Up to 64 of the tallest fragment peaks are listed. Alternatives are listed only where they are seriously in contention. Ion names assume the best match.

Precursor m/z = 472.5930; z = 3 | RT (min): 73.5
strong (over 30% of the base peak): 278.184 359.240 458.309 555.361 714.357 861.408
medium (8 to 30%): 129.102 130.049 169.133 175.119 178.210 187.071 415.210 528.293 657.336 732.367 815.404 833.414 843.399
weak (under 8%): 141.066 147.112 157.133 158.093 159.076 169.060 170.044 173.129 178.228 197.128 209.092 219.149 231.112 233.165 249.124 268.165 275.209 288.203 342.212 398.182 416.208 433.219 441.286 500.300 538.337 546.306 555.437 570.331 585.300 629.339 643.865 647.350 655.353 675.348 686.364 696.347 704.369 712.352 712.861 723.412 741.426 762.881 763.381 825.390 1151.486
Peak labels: y(1) +R (175.119), y(2) +L (288.203), y(3) +A (359.240), y(4) +V (458.309), y(5) +P (555.361), y(5) 2+ (278.184), y(7) +GE (741.426), y(10) 2+ +RLE (570.331), y(11) 2+ +F (643.865), b(3) +EFR (433.219), b(4) +L (546.306), b(5) +E (675.348), b(6) +G (732.367), b(7) +E (861.408), y(1)-NH3 (158.093), y(3)-NH3 (342.212), y(4)-NH3 (441.286), y(5)-NH3 (538.337), y(7)-H2O (723.412), b(3)-H2O (415.210), b(4)-H2O (528.293), b(5)-H2O (657.336), b(6)-H2O (714.357), b(7)-H2O (843.399), a(2) (249.124), a(5) (647.350), a(6) (704.369), a(7) (833.414), int(EG-CO) (159.076), int(EG-H2O) (169.060), int(PV-CO) (169.133), int(EG) (187.071), int(PV) (197.128), int(PVA) (268.165)
Interpretation: EFRLEGEPVALR (very high)
Elemental formula: C63H102N18O19 | Mass error: +0.2 ppm | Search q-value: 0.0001 | Observed mass: 1414.757 Da | Stretches of unproven order: none

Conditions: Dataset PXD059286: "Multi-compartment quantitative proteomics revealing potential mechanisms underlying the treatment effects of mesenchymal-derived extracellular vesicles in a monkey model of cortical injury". The sample was prepared from Macaca mulatta. Experimental condition: material: depleted plasma; health: cortical injury of primary motor cortex; time: 14 days after injury (before second infusion). Digestion protease: trypsin. Acquisition: HCD on Orbitrap Fusion Lumos.